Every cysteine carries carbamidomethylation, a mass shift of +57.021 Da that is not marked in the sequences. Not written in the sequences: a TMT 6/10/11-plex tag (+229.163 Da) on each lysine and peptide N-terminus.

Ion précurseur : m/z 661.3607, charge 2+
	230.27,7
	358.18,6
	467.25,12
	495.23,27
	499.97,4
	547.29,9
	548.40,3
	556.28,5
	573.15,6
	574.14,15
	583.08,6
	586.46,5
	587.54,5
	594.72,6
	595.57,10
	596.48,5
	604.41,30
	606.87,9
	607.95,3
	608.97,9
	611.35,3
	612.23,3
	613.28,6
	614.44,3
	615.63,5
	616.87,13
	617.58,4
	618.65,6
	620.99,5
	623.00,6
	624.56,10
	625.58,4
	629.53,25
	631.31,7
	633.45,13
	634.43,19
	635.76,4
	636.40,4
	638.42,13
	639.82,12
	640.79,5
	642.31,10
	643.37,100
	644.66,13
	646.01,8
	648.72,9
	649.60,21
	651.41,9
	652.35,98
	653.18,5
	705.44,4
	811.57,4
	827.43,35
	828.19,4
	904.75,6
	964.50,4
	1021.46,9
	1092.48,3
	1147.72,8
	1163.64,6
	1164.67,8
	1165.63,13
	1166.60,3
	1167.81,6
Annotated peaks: [(652.35, "prec-18^2"), (827.43, "y7"), (495.23, "b3"), (574.14, "b4-18"), (467.25, "a3"), (1021.46, "y9"), (1147.72, "b9"), (358.18, "b2"), (964.50, "y8"), (705.44, "b5")]
Rank 1: AGHPLAQNER (confident, 98%)
PTMs: only the fixed ones | Chemical formula: C53[13C]4H93N18[15N]O17 | Mass error: -2.5 ppm | Backbone bonds with an ion: 5 of 9 | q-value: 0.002 | Residues whose order the peaks leave open: P4-L5, A6-E9

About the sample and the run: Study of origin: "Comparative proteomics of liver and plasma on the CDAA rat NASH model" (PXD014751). The sample was obtained from Rattus norvegicus. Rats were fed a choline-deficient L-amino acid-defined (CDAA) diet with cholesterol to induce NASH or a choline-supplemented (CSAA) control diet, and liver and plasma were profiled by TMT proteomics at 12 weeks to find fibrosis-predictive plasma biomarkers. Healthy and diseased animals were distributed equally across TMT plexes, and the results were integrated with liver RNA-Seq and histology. The sample: strain: Han Wistar (RjHan:WI); time: 12 weeks on diet; diet: CDAA and CSAA animals mixed in one TMT plex. The sample was digested using trypsin. Tandem mass spectra were obtained on Orbitrap Fusion Lumos by means of CID fragmentation. Fragment tolerance: 0.5 m/z.